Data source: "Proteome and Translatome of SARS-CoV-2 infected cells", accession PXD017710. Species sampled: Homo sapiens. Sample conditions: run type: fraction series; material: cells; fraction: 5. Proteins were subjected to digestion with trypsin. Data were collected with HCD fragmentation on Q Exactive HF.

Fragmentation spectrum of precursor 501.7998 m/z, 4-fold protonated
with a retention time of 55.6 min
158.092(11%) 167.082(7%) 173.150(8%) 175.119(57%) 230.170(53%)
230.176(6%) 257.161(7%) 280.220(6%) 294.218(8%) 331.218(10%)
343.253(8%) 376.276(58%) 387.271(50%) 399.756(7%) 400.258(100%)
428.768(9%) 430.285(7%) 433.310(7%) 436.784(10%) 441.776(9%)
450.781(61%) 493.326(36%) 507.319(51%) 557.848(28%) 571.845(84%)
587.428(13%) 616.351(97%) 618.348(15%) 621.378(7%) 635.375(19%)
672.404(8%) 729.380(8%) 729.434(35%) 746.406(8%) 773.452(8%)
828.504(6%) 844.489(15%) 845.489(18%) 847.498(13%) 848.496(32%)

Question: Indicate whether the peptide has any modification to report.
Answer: Yes, this peptide carries a TMT 6/10/11-plex tag on the N-terminus, a TMT 6/10/11-plex tag on K1 and a TMT 6/10/11-plex tag on K11.

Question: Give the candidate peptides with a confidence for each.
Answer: [TMT6plex]-K[TMT6plex]PDTIEVQQMK[TMT6plex] - near certain

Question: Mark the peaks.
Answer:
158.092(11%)[?] 167.082(7%)[?] 173.150(8%)[?] 175.119(57%)[?] 230.170(53%)[cleaved tag]
230.176(6%)[?] 257.161(7%)[?] 280.220(6%)[?] 294.218(8%)[b1++] 331.218(10%)[?]
343.253(8%)[?] 376.276(58%)[y1] 387.271(50%)[?] 399.756(7%)[?] 400.258(100%)[b3++]
428.768(9%)[?] 430.285(7%)[?] 433.310(7%)[?] 436.784(10%)[?] 441.776(9%)[b4-H2O++]
450.781(61%)[b4++] 493.326(36%)[?] 507.319(51%)[y2] 557.848(28%)[?] 571.845(84%)[b6++]
587.428(13%)[b1] 616.351(97%)[?] 618.348(15%)[y3-NH3] 621.378(7%)[b7++] 635.375(19%)[y3]
672.404(8%)[?] 729.380(8%)[?] 729.434(35%)[?] 746.406(8%)[y4-NH3] 773.452(8%)[?]
828.504(6%)[?] 844.489(15%)[?] 845.489(18%)[?] 847.498(13%)[?] 848.496(32%)[?]